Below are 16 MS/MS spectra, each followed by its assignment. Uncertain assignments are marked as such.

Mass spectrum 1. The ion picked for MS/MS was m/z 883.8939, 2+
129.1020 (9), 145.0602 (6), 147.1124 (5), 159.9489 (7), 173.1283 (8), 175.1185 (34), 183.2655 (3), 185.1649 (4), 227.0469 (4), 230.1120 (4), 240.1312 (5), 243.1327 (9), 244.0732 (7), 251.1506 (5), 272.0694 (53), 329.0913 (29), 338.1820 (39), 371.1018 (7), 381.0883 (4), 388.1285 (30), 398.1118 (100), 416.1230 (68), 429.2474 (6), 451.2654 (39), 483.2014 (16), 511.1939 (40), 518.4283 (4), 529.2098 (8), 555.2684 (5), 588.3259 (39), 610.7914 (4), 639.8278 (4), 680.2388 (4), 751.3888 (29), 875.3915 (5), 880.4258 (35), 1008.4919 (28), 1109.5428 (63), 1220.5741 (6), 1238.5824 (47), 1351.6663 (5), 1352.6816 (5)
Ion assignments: 175.1185 [y1+ +R]; 338.1820 [y2+ +Y]; 451.2654 [y3+ +L]; 588.3259 [y4+ +H]; 751.3888 [y5+ +Y]; 880.4258 [y6+ +E]; 1008.4919 [y7+ +Q]; 1109.5428 [y8+ +T]; 555.2684 [y8++]; 1238.5824 [y9+ +E]; 1351.6663 [y10+ +L]; 272.0694 [b2+ +C[Carbamidomethyl]Q[Ammonia-loss]]; 329.0913 [b3+ +G]; 416.1230 [b4+ +S]; 529.2098 [b5+ +L]; 1220.5741 [y9-H2O+]; 610.7914 [y9-H2O++]; 398.1118 [b4-H2O+]; 511.1939 [b5-H2O+]; 244.0732 [a2+]; 388.1285 [a4+]; 875.3915 [p-NH3++]; 145.0602 [int. GS]; 230.1120 [int. TQ]; 243.1327 [int. LE]; 251.1506 [int. HL]
Ranked matches:
  C[Carbamidomethyl]Q[Ammonia-loss]GSLETQEYHLYR: 0.75
  other: 0.25
Observed mass: 1765.773 Da

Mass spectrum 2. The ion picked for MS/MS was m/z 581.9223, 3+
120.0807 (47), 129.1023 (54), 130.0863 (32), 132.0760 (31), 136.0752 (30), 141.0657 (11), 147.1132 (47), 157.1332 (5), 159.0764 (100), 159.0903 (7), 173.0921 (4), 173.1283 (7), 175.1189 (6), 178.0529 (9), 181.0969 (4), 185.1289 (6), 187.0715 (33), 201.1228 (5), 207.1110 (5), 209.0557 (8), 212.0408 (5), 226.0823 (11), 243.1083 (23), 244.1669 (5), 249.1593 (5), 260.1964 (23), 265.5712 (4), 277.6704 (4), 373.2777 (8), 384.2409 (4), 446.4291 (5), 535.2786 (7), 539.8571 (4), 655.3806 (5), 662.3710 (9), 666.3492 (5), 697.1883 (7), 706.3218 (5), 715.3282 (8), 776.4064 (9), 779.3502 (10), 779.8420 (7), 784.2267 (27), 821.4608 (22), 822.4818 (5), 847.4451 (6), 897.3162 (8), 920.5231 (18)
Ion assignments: 147.1132 [y1+ +K]; 260.1964 [y2+ +L]; 373.2777 [y3+ +L]; 662.3710 [y6+ +SSD]; 776.4064 [y7+ +N]; 847.4451 [y8+ +A]; 779.3502 [y14++]; 187.0715 [b2+ +DA]; 697.1883 [b6+]; 784.2267 [b7+ +S]; 897.3162 [b8+ +L]; 129.1023 [y1-H2O+]; 130.0863 [y1-NH3+]; 159.0764 [a2+]; 157.1332 [int. LA-CO]; 173.1283 [int. SL-CO]; 185.1289 [int. LA]; 201.1228 [int. SL]
Ranked matches:
  DAEEDDSLANSSDLLK, carrying a sodium ion in place of a proton (+21.982 Da) at an undetermined site: 0.90
Observed mass: 1742.745 Da

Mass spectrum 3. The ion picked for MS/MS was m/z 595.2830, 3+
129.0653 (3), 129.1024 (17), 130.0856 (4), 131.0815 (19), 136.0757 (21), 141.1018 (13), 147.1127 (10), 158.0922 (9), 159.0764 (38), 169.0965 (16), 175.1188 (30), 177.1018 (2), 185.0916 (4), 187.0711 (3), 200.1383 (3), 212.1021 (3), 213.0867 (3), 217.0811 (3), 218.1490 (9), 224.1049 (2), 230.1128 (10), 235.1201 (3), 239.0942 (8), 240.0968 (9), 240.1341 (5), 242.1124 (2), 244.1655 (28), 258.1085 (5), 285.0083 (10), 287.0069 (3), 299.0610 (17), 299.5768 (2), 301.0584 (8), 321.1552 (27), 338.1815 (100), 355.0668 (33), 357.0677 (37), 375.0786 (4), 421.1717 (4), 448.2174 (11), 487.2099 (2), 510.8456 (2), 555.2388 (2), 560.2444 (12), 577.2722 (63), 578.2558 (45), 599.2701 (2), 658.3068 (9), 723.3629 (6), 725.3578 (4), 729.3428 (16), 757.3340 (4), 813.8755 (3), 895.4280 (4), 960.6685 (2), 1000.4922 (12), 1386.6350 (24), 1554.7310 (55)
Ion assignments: 147.1127 [y1+ +K]; 244.1655 [y2+ +P]; 1000.4922 [y9+]; 658.3068 [y12++ +GEE]; 1386.6350 [y13+ +A]; 729.3428 [y14++ +A]; 1554.7310 [y15+ +P]; 159.0764 [b2+ +SA]; 230.1128 [b3+ +A]; 129.1024 [y1-H2O+]; 130.0856 [y1-NH3+]; 212.1021 [b3-H2O+]; 131.0815 [a2+]; 240.0968 [int. AGE-H2O]; 240.1341 [int. AAP]; 258.1085 [int. AGE]; 555.2388 [int. PAAGEE]
Ranked matches:
  SAAPAAGEEPSKEEGEPK: 0.90
Mods: none; Observed mass: 1782.827 Da; Order not shown by the fragments: S1-A2, G7-E9, P10-E16

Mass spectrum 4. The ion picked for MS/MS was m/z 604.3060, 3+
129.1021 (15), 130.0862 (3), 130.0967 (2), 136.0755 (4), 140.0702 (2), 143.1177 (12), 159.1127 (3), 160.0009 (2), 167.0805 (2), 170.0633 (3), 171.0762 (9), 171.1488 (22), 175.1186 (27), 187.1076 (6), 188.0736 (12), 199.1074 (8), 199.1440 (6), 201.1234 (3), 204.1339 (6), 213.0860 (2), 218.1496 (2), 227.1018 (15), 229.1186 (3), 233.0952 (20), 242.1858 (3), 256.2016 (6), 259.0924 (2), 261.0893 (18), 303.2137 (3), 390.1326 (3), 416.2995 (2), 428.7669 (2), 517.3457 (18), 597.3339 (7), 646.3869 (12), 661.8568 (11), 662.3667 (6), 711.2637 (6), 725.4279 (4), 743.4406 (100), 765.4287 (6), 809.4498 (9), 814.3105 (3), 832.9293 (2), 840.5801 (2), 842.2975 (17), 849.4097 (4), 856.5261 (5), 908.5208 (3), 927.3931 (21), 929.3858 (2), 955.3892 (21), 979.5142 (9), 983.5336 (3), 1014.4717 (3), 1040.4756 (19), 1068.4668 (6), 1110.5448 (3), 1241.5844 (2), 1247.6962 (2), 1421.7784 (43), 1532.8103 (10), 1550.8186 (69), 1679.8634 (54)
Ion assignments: 175.1186 [y1+ +R]; 303.2137 [y2+ +K]; 416.2995 [y3+ +L]; 517.3457 [y4+ +T]; 646.3869 [y5+ +E]; 743.4406 [y6+ +P]; 856.5261 [y7+ +L]; 428.7669 [y7++]; 661.8568 [y11++]; 1421.7784 [y12+ +V]; 1550.8186 [y13+ +E]; 1679.8634 [y14+ +E]; 261.0893 [b2+ +ME]; 390.1326 [b3+ +E]; 711.2637 [b6+ +VE[Cation:Na]A]; 842.2975 [b7+ +M]; 955.3892 [b8+ +L]; 1068.4668 [b9+ +L]; 725.4279 [y6-H2O+]; 1532.8103 [y13-H2O+]; 233.0952 [a2+]; 814.3105 [a7+]; 927.3931 [a8+]; 1040.4756 [a9+]; 199.1074 [int. PE-CO]; 201.1234 [int. EV-CO]; 227.1018 [int. PE]; 229.1186 [int. EV]; 242.1858 [int. LK]; 259.0924 [int. EE]
Ranked matches:
  MEEVEAMLLPETLKR and a sodium ion in place of a proton (+21.982 Da), position not fixed by the fragments: 0.90
Observed mass: 1809.896 Da

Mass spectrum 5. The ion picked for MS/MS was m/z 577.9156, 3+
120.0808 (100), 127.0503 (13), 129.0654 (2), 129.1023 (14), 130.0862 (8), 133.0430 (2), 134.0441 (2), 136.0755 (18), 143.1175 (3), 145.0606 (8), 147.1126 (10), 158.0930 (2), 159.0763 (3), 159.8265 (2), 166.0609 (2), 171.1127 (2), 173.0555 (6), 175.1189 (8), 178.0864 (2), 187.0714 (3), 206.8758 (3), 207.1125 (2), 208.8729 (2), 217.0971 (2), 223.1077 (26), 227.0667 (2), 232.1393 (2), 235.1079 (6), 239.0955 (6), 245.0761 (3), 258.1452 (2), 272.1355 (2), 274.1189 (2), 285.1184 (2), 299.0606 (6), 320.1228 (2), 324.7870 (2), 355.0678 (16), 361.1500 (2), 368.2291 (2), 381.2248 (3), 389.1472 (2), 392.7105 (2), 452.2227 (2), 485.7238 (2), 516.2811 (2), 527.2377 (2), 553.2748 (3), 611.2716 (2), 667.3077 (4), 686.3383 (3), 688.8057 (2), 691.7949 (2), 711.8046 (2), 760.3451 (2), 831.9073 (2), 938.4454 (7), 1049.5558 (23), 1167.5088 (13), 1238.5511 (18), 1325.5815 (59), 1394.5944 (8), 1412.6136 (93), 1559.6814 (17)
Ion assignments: 175.1189 [y1+ +R]; 452.2227 [y3+ +YN]; 553.2748 [y4+ +T]; 667.3077 [y5+ +N]; 938.4454 [y7+ +RD]; 527.2377 [y8++ +N[Deamidated]]; 1167.5088 [y9+ +N]; 1238.5511 [y10+ +A]; 1325.5815 [y11+ +S]; 1412.6136 [y12+ +S]; 1559.6814 [y13+ +F]; 173.0555 [b2+ +GD]; 320.1228 [b3+ +F]; 158.0930 [y1-NH3+]; 272.1355 [y2-NH3+]; 611.2716 [y10-NH3++]; 1394.5944 [y12-H2O+]; 389.1472 [b4-H2O+]; 145.0606 [a2+]; 159.0763 [int. SA]; 207.1125 [int. FS-CO]; 217.0971 [int. FS-H2O]; 235.1079 [int. FS]; 120.0808 [imm. F]; 136.0755 [imm. Y]
Ranked matches:
  GDFSSANN[Deamidated]RDNTYNR: 0.95
Mods: deamidation on N8; Observed mass: 1730.725 Da; Order not shown by the fragments: G1-D2, R9-D10, Y13-N14

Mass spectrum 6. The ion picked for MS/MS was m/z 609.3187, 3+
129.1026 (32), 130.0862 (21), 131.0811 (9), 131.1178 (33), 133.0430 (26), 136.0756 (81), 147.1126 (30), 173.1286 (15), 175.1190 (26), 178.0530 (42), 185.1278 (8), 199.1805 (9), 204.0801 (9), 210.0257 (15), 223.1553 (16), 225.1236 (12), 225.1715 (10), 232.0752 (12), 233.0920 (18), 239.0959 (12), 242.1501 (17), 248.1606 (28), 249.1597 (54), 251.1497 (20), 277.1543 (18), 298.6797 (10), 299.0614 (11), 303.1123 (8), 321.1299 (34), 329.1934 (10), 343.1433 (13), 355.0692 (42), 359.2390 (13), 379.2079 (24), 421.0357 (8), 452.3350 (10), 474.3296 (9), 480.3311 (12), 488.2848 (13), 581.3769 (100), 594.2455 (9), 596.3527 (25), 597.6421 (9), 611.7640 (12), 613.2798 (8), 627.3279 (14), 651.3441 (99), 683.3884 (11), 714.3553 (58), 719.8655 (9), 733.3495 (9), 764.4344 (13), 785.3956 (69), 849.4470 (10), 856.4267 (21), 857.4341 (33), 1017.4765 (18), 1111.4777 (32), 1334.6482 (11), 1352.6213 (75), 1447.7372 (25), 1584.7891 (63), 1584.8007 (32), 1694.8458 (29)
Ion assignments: 147.1126 [y1+ +K]; 248.1606 [y2+ +T]; 474.3296 [y4+ +II]; 849.4470 [y7+ +THD[Cation:Na]]; 1334.6482 [y11+]; 1447.7372 [y12+ +L]; 1584.8007 [y13+ +H]; 242.1501 [b2+ +LQ]; 379.2079 [b3+ +H]; 1352.6213 [b11+]; 733.3495 [b12++ +I]; 129.1026 [y1-H2O+]; 130.0862 [y1-NH3+]; 1694.8458 [y14-H2O+]; 225.1236 [b2-NH3+]
Ranked matches:
  LQHLENELTHDIITK and a sodium ion in place of a proton (+21.982 Da), position not fixed by the fragments: 0.90
Observed mass: 1824.934 Da

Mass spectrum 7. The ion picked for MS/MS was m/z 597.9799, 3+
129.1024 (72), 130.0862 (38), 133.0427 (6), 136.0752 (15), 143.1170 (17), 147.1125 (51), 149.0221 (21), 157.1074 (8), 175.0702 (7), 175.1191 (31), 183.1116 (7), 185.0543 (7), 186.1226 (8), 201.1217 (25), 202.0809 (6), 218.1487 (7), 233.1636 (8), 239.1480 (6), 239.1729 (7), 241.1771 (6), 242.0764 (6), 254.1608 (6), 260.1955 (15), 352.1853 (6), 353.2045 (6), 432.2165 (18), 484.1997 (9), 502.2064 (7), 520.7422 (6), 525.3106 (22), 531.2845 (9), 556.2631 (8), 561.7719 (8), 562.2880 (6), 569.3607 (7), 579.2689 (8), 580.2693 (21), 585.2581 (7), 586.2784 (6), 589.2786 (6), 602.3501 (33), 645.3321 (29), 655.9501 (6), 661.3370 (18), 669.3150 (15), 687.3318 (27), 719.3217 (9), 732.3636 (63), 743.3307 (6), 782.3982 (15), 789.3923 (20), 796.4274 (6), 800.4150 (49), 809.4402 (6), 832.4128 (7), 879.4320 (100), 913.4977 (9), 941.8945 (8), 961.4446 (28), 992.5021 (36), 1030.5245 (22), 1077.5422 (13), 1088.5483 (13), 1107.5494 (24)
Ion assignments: 175.1191 [y1+ +R]; 432.2165 [y3+ +QE]; 531.2845 [y4+ +V]; 645.3321 [y5+ +N]; 732.3636 [y6+ +S]; 879.4320 [y7+ +F]; 992.5021 [y8+ +I]; 661.3370 [y11++ +DTI]; 832.4128 [y14++ +ID[Carbamidomethyl]G]; 586.2784 [b5+]; 687.3318 [b6+ +T]; 800.4150 [b7+ +I]; 913.4977 [b8+ +I]; 157.1074 [y1-H2O+]; 669.3150 [b6-H2O+]; 782.3982 [b7-H2O+]
Ranked matches:
  KID[Carbamidomethyl]GDTIIFSNVQER: 0.30
  KIDGD[Carbamidomethyl]TIIFSNVQER: 0.25
  K[Carbamidomethyl]IDGDTIIFSNVQER: 0.10
  [Carbamidomethyl]-KIDGDTIIFSNVQER: 0.05
  other: 0.30
Localization is not certain.
Observed mass: 1790.918 Da

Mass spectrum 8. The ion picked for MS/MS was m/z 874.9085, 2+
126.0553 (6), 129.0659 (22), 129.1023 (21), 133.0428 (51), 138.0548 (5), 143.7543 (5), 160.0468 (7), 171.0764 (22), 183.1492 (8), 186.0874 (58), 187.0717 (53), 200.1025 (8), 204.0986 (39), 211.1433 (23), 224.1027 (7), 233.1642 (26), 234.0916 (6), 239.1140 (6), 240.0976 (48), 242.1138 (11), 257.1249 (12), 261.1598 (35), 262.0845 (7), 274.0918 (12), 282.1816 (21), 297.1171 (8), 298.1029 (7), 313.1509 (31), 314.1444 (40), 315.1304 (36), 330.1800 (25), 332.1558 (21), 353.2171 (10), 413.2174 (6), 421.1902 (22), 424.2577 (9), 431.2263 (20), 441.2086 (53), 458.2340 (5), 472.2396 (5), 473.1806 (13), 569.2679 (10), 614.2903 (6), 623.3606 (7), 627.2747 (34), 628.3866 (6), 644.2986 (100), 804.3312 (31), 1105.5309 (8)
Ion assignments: 204.0986 [y2+ +QG]; 332.1558 [y3+ +Q]; 644.2986 [y7+]; 804.3312 [y8+ +C[Carbamidomethyl]]; 261.1598 [b2+ +FL]; 421.1902 [b3+ +C[Carbamidomethyl]]; 1105.5309 [b10+]; 186.0874 [y2-H2O+]; 187.0717 [y2-NH3+]; 314.1444 [y3-H2O+]; 315.1304 [y3-NH3+]; 627.2747 [y7-NH3+]; 233.1642 [a2+]; 224.1027 [int. PSG-H2O]; 242.1138 [int. PSG]; 257.1249 [int. GAQ]; 282.1816 [int. PLA]; 313.1509 [int. PSGA]; 353.2171 [int. PLAA]; 424.2577 [int. PLAAA]; 441.2086 [int. PSGAQ]; 569.2679 [int. PSGAQQ]; 133.0428 [imm. C(cam)]
Ranked matches:
  FLC[Carbamidomethyl]TPLAAAC[Carbamidomethyl]PSGAQQG: 0.90
Mods: carbamidomethylation on C3 and carbamidomethylation on C10; Observed mass: 1747.802 Da; Order not shown by the fragments: F1-L2, T4-A9, P11-A14, Q16-G17

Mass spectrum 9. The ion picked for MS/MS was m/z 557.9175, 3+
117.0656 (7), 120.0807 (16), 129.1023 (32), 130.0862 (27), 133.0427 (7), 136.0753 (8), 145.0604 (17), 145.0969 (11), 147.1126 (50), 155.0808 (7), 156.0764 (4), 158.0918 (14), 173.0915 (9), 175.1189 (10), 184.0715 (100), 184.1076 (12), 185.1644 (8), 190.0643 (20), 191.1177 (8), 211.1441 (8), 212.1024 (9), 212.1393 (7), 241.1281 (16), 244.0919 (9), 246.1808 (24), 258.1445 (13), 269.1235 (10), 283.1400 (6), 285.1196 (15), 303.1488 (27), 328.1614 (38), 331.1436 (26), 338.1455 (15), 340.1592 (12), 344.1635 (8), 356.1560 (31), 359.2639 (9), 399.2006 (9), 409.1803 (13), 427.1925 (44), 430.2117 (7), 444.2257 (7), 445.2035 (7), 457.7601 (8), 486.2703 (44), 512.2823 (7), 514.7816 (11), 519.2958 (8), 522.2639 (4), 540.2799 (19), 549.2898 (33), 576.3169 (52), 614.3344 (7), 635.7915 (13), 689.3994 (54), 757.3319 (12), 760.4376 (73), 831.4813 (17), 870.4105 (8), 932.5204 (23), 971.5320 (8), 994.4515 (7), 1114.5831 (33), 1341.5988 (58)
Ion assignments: none
Ranked matches: no confident match
Observed mass: 1670.731 Da

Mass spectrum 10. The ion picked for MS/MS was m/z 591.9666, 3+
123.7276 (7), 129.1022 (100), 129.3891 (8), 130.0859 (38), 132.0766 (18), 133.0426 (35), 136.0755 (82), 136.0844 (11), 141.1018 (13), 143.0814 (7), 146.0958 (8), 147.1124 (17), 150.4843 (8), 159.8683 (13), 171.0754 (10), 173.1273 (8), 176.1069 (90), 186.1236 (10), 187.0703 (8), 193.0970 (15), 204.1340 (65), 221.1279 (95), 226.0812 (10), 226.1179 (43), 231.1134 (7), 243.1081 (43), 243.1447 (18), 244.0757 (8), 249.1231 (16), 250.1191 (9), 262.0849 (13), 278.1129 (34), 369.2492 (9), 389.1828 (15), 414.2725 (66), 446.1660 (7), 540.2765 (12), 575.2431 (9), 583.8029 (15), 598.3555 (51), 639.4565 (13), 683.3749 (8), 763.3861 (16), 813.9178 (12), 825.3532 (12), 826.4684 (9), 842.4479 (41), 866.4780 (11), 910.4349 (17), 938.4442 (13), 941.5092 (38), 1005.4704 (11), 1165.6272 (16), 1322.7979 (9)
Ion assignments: none
Ranked matches: no confident match
Observed mass: 1772.878 Da

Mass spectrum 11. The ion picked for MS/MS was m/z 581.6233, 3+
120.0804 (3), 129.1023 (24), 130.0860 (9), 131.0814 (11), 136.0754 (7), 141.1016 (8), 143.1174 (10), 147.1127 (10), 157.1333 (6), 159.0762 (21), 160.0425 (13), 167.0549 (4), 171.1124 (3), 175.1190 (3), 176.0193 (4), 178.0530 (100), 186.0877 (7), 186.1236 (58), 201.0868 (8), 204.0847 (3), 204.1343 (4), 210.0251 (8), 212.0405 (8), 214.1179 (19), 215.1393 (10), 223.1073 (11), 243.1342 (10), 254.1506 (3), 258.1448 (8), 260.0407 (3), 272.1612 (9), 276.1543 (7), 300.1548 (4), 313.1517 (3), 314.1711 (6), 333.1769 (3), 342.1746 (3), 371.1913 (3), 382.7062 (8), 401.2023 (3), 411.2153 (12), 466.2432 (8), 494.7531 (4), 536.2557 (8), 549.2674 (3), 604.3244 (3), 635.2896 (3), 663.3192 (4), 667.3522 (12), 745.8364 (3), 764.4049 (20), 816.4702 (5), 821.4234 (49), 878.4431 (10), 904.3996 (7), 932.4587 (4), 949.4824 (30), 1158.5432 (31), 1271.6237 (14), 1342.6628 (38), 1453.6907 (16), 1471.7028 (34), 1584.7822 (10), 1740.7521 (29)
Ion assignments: 147.1127 [y1+ +K]; 276.1543 [y2+ +E]; 635.2896 [y5+ +ETE]; 536.2557 [y8++ +NH[Carbamidomethyl]K]; 1158.5432 [y9+ +S]; 1271.6237 [y10+ +I]; 1342.6628 [y11+ +A]; 1471.7028 [y12+ +E]; 1584.7822 [y13+ +L]; 159.0762 [b2+ +TG]; 272.1612 [b3+ +L]; 401.2023 [b4+ +E]; 129.1023 [y1-H2O+]; 130.0860 [y1-NH3+]; 258.1448 [y2-H2O+]; 663.3192 [y11-NH3++]; 1453.6907 [y12-H2O+]; 254.1506 [b3-H2O+]; 131.0814 [a2+]; 300.1548 [int. GLE]; 314.1711 [int. LEA]; 371.1913 [int. GLEA]
Ranked matches:
  TGLEAISNH[Carbamidomethyl]KETEEK: 0.50
  TGLEAISNHK[Carbamidomethyl]ETEEK: 0.20
  other: 0.30
Localization is not certain.
Observed mass: 1741.848 Da

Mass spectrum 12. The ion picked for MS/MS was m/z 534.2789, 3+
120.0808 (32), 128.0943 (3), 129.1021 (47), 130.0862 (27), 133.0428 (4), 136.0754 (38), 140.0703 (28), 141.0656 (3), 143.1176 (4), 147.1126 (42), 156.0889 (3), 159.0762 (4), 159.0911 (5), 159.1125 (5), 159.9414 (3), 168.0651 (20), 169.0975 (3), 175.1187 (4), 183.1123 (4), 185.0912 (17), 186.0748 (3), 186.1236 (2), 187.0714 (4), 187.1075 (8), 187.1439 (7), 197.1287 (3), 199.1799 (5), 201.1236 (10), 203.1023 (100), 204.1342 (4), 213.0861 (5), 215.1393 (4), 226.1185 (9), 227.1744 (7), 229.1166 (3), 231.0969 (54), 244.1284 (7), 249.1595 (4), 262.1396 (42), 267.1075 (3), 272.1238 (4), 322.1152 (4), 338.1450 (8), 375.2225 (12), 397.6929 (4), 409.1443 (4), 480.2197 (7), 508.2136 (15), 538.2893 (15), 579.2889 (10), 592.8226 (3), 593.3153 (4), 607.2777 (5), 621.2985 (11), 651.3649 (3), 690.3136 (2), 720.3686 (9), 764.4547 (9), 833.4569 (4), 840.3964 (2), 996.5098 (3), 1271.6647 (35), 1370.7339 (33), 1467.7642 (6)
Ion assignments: 147.1126 [y1+ +K]; 262.1396 [y2+ +D]; 375.2225 [y3+ +L]; 538.2893 [y4+ +Y]; 651.3649 [y5+ +I]; 764.4547 [y6+ +L]; 592.8226 [y10++]; 1271.6647 [y11+ +S]; 1370.7339 [y12+ +V]; 231.0969 [b2+ +TE]; 129.1021 [y1-H2O+]; 130.0862 [y1-NH3+]; 244.1284 [y2-H2O+]; 213.0861 [b2-H2O+]; 203.1023 [a2+]; 159.1125 [int. VS-CO]; 169.0975 [int. VS-H2O]; 187.1075 [int. VS]; 199.1799 [int. LI-CO]; 201.1236 [int. EV-CO]; 227.1744 [int. LI]; 229.1166 [int. EV]; 322.1152 [int. SN[Ammonia-loss]H]; 409.1443 [int. SSN[Ammonia-loss]H]; 136.0754 [imm. Y]
Ranked matches:
  TEVSSN[Ammonia-loss]HVLIYLDK: 0.70
  other: 0.30
Observed mass: 1599.815 Da

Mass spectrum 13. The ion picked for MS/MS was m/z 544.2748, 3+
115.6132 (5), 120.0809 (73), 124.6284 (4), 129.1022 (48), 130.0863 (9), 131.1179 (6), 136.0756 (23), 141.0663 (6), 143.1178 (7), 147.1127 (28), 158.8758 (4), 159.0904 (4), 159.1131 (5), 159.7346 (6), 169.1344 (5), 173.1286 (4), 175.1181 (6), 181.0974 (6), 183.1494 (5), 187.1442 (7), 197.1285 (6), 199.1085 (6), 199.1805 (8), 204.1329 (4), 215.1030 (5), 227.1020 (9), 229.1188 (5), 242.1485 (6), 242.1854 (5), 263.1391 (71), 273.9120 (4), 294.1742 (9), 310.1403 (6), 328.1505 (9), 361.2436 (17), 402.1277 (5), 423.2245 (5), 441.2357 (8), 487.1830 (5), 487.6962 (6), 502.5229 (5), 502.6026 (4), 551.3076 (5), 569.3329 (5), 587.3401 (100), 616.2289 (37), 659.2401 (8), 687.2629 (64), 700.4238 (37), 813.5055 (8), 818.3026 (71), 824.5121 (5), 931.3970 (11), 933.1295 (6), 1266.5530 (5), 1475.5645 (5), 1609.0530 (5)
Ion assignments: 147.1127 [y1+ +K]; 361.2436 [y3+ +TL]; 587.3401 [y5+ +PE]; 294.1742 [y5++]; 700.4238 [y6+ +L]; 813.5055 [y7+ +L]; 487.1830 [b4+]; 616.2289 [b5+ +E]; 687.2629 [b6+ +A]; 818.3026 [b7+ +M]; 931.3970 [b8+ +L]; 129.1022 [y1-H2O+]; 130.0863 [y1-NH3+]; 242.1854 [y2-H2O+]; 569.3329 [y5-H2O+]; 199.1085 [int. PE-CO]; 227.1020 [int. PE]; 229.1188 [int. VE]; 310.1403 [int. PET-H2O]; 328.1505 [int. PET]; 441.2357 [int. LPET]
Ranked matches:
  M[Oxidation]EE[Dehydrated]VEAMLLPETLK: 0.35
  M[Oxidation]E[Dehydrated]EVEAMLLPETLK: 0.35
  M[Oxidation]EEVE[Dehydrated]AMLLPETLK: 0.15
Localization is not certain.
Observed mass: 1629.803 Da

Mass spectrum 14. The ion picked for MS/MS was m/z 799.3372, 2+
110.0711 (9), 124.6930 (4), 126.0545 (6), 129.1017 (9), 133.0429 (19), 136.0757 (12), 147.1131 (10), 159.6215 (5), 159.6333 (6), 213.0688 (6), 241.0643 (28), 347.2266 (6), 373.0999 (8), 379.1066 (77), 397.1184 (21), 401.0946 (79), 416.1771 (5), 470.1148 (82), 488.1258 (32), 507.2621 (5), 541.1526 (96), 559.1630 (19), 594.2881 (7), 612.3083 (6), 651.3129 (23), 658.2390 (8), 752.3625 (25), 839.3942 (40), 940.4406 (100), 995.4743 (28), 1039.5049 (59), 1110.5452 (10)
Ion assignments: 147.1131 [y1+ +K]; 347.2266 [y3+ +SI]; 507.2621 [y4+ +C[Carbamidomethyl]]; 594.2881 [y5+ +S]; 651.3129 [y6+ +G]; 752.3625 [y7+ +T]; 839.3942 [y8+ +S]; 940.4406 [y9+ +T]; 1039.5049 [y10+ +V]; 1110.5452 [y11+ +A]; 241.0643 [b2+ +C[Pyro-carbamidomethyl]P]; 401.0946 [b3+ +C[Carbamidomethyl]]; 488.1258 [b4+ +S]; 559.1630 [b5+ +A]; 658.2390 [b6+ +V]; 129.1017 [y1-H2O+]; 470.1148 [b4-H2O+]; 541.1526 [b5-H2O+]; 213.0688 [a2+]; 373.0999 [a3+]; 133.0429 [imm. C(cam)]
Ranked matches:
  C[Pyro-carbamidomethyl]PC[Carbamidomethyl]SAVTSTGSC[Carbamidomethyl]SIK: 0.75
  other: 0.25
Observed mass: 1596.660 Da

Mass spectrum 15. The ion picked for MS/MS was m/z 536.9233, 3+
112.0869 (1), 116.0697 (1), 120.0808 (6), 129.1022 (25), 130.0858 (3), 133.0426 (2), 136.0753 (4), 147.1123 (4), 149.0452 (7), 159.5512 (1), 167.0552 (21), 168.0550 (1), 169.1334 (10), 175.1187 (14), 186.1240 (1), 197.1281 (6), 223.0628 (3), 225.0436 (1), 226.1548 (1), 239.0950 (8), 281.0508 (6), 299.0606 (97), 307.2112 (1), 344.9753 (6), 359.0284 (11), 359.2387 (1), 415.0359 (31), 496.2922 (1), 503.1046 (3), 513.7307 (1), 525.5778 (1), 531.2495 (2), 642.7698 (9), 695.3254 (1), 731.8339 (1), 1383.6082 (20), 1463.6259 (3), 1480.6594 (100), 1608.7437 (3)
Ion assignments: 175.1187 [y1+ +R]; 359.2387 [y3+ +LA]; 642.7698 [y10++]; 1383.6082 [y11+ +V]; 1480.6594 [y12+ +P]; 226.1548 [b2+ +KP]; 1463.6259 [y12-NH3+]; 731.8339 [y12-H2O++]; 307.2112 [b3-H2O+]; 531.2495 [p-NH3+++]; 1608.7437 [p+]; 112.0869 [imm. R-NH3]; 133.0426 [imm. C(cam)]; 136.0753 [imm. Y]
Ranked matches:
  KPVEEYANC[Carbamidomethyl]HLAR + a sodium ion in place of a proton (+21.982 Da) (site open): 0.90
Observed mass: 1607.748 Da

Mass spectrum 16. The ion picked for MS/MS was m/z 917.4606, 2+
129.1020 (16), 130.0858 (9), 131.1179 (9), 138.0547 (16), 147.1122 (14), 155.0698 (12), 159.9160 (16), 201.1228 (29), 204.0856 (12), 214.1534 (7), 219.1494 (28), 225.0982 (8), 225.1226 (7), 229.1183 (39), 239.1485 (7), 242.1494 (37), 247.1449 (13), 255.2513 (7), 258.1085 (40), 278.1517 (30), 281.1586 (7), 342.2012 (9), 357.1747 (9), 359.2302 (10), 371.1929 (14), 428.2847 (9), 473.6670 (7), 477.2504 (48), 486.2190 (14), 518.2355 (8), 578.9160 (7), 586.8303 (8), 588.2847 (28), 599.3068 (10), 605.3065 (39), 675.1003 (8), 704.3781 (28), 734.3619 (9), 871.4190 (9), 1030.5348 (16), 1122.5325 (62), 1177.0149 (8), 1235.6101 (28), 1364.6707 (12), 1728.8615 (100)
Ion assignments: 147.1122 [y1+ +K]; 278.1517 [y2+ +M]; 477.2504 [y4+ +AQ]; 605.3065 [y5+ +Q]; 704.3781 [y6+ +V]; 1122.5325 [y9+ +NNW[Trp->Kynurenin]]; 1235.6101 [y10+ +I]; 1364.6707 [y11+ +E]; 229.1183 [b2+ +LD]; 342.2012 [b3+ +L]; 599.3068 [b5+ +QE]; 129.1020 [y1-H2O+]; 130.0858 [y1-NH3+]; 588.2847 [y5-NH3+]; 201.1228 [a2+]; 214.1534 [int. LQ-CO]; 242.1494 [int. LQ]; 258.1085 [int. QE]; 357.1747 [int. DLQ]; 371.1929 [int. LQE]; 486.2190 [int. DLQE]; 518.2355 [int. NNW[Trp->Kynurenin]V]
Ranked matches:
  LDLQEINNW[Trp->Kynurenin]VQAQMK: 0.85
  other: 0.15
Mods: oxidation to kynurenine on W9; Observed mass: 1832.907 Da; Order not shown by the fragments: L1-D2, N7-W9, A12-Q13

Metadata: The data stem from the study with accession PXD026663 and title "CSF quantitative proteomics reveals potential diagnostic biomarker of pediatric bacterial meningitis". The material is from Homo sapiens. Enzyme: trypsin. Instrument used: Q Exactive. Charge deconvolution was applied to those fragments whose charge was readable.